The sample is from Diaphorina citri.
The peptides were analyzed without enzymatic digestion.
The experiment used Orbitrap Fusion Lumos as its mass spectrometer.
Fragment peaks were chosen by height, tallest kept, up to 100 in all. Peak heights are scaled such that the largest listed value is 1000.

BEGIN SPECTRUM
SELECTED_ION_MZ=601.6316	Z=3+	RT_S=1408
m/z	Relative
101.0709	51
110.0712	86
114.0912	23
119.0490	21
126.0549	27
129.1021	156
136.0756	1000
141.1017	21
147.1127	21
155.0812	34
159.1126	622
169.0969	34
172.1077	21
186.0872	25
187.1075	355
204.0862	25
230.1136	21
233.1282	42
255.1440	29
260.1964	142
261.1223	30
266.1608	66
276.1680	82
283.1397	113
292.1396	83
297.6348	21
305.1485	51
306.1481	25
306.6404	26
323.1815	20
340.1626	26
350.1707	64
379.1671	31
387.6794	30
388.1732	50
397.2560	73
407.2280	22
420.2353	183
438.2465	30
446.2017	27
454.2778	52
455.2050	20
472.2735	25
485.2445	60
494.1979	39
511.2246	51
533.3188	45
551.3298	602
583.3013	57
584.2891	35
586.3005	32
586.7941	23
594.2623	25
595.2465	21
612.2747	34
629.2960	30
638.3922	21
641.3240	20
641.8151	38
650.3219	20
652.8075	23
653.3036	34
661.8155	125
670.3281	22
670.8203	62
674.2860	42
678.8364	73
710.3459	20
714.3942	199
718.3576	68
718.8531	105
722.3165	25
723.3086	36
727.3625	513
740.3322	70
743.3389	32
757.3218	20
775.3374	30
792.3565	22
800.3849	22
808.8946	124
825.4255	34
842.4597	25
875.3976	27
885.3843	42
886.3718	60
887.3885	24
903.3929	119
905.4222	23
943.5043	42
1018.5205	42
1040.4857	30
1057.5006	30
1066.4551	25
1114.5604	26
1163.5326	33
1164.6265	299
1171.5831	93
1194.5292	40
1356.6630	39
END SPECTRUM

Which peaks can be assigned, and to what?
260.1964 = y2, 397.2560 = y3, 454.2778 = y4, 551.3298 = y5, 276.1680 = y5++, 714.3942 = y6, 842.4597 = y7, 943.5043 = y8, 1114.5604 = y10, 1171.5831 = y11, 586.3005 = y11++, 650.3219 = y12++, 1356.6630 = y13, 678.8364 = y13++, 727.3625 = y14++, 485.2445 = y14+++, 808.8946 = y15++, 187.1075 = b2, 350.1707 = b3, 114.0912 = y1-H2O, 825.4255 = y7-NH3, 641.3240 = y12-H2O++, 641.8151 = y12-NH3++, 670.3281 = y13-NH3++, 718.3576 = y14-H2O++, 718.8531 = y14-NH3++, 800.3849 = y15-NH3++, 169.0969 = b2-H2O, 159.1126 = a2, 155.0812 = PG internal, 186.0872 = GQ internal, 230.1136 = TQ internal, 233.1282 = YP-CO internal, 261.1223 = YP internal, 266.1608 = HK internal, 283.1397 = PGQ internal, 292.1396 = PGH internal, 323.1815 = GHK internal, 340.1626 = PGQG internal, 420.2353 = PGHK internal, 446.2017 = YPGQ internal, 455.2050 = YPGH internal, 511.2246 = PGQGGN internal, 101.0709 = immonium Q, 110.0712 = immonium H, 136.0756 = immonium Y

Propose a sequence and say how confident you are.
SVYPGQGGNTQYPGHKI - secure